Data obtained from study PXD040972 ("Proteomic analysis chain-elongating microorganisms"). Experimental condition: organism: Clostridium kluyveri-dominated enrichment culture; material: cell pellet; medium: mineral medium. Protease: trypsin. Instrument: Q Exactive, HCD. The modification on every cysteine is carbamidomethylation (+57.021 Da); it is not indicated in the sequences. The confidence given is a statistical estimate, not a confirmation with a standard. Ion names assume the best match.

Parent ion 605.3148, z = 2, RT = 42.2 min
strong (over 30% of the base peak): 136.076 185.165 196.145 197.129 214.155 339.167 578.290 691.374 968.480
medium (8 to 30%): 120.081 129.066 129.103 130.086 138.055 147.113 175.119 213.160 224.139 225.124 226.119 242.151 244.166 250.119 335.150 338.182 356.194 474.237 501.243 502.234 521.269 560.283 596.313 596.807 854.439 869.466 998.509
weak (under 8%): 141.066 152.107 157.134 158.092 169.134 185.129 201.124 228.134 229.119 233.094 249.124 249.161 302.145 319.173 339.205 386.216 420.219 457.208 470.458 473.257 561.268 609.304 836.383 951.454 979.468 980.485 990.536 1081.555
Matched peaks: 578.290 [y6]; 968.480 [y9]; 339.167 [b3-NH3]; 691.374 [y7]; 214.155 [a2]; 136.076 [imm(Y)]; 224.139 [b2-H2O]; 854.439 [y8]; 242.151 [b2]; 225.124 [b2-NH3]; 338.182 [b3-H2O]; 596.313 [parent-H2O++]; 175.119 [y1]; 501.243 [b4-H2O]; 560.283 [y6-H2O]; 521.269 [y5]; 356.194 [b3]; 502.234 [b4-NH3]; 596.807 [parent-NH3++]; 951.454 [y9-NH3]; 302.145 [y3-NH3]; 561.268 [y6-NH3]; 158.092 [y1-NH3]; 319.173 [y3]; 420.219 [y4]; 228.134 [internal-LN]
Possible peptides: {"QLNYLGTTSGR": "high"}
Calculated monoisotopic mass: 1208.6149 Da | Error: +0.1 ppm | Explained intensity: 58% | Cleavages seen: 8 of 10 | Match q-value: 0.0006 | Order not fixed by the main ion series: Q1-L2, S9-G10